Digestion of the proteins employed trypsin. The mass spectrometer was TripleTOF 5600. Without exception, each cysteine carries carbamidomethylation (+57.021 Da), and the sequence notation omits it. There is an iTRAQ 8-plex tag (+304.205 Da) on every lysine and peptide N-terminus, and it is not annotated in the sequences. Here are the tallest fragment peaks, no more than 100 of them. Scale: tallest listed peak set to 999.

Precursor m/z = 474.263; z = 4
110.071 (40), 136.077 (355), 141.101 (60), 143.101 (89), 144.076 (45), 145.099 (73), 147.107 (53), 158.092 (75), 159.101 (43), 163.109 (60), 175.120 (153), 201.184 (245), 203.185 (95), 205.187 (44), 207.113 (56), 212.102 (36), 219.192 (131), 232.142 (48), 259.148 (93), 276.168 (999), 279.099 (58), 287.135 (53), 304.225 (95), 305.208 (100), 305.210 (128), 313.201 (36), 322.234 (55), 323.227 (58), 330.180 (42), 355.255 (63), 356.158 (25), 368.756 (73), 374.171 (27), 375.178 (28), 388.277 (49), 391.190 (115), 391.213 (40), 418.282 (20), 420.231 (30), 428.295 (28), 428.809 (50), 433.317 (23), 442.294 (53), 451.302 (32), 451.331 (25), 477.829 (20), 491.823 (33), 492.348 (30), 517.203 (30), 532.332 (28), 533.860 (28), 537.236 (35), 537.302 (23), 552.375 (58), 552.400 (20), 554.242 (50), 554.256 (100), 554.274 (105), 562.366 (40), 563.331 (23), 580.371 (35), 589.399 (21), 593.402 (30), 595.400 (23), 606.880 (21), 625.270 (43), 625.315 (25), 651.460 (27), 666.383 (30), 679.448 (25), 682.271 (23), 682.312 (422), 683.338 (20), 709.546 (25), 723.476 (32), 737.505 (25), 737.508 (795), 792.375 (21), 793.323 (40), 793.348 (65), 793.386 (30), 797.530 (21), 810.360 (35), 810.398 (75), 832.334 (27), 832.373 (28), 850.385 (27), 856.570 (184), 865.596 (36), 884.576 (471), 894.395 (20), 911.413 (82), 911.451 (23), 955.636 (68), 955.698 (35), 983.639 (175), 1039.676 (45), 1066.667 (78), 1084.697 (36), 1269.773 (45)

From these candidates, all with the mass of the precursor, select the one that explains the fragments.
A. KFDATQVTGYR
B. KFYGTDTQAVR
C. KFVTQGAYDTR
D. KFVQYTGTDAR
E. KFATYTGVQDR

Choice C (KFVTQGAYDTR). A count of matched b and y ions gives 3 for A, 3 for B, 13 for C, 5 for D and 4 for E.

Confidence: 99%
Fragment ions:
y2: 276.168
b1: 737.508
b2: 884.576
y6: 682.312
imm Y: 136.077
a2: 856.570
b3: 983.639
y1: 175.120
cleaved tag: 305.210
y3: 391.190
y4: 554.256
y8: 911.413
b4-H2O: 1066.667
y1-NH3: 158.092
a3: 955.636
y7-NH3: 793.348
internal TQG: 287.135
b6: 1269.773
b4: 1084.697
y7: 810.360
y4-NH3: 537.236
y3-NH3: 374.171
y7-H2O: 792.375
b5 2+: 606.880
y8-NH3: 894.395